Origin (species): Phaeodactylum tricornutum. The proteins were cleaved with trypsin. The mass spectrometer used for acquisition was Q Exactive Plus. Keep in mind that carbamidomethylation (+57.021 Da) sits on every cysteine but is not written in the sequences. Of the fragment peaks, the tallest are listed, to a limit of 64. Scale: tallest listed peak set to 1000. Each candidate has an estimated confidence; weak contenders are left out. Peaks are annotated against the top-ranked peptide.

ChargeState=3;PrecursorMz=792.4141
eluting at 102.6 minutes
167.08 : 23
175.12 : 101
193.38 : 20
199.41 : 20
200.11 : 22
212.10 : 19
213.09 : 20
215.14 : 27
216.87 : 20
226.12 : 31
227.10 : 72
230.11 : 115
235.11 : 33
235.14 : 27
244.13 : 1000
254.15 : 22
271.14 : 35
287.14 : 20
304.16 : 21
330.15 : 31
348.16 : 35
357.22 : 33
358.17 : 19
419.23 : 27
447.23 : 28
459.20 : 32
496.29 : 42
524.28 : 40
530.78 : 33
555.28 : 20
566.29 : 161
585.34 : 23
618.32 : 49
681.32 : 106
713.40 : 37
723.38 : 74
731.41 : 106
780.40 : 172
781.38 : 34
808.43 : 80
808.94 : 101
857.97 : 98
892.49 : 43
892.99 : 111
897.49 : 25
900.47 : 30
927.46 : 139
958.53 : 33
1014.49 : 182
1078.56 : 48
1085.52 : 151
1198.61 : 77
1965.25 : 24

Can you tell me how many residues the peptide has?
The peptide is 22 residues long.

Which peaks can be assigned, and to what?
y1+ +R at 175.12, y2+ +E at 304.16, y4+ +YV at 566.29, y5+ +D at 681.32, y6+ +V at 780.40, y7+ +F at 927.46, y8+ +S at 1014.49, y9+ +A at 1085.52, y10+ +L at 1198.61, b7+ at 618.32, b8+ +I at 731.41, b11+ +PSY at 1078.56, y2-NH3+ at 287.14, b8-H2O+ at 713.40, b10-H2O+ at 897.49, int(SAA-H2O) at 212.10, int(SAA) at 230.11, int(PSY-H2O) at 330.15, int(PSY) at 348.16, int(LASF) at 419.23

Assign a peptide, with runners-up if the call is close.
LAGSAAFIPSYVLASFVDYVER (confident)

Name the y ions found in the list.
y1, y2, y4, y5, y6, y7, y8, y9 and y10.

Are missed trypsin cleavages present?
It has none.

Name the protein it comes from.
Uncharacterized protein (PTTT1_LOCUS26012, A0A8J9X435), residues 312 to 333.

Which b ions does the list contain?
b7, b8 and b11.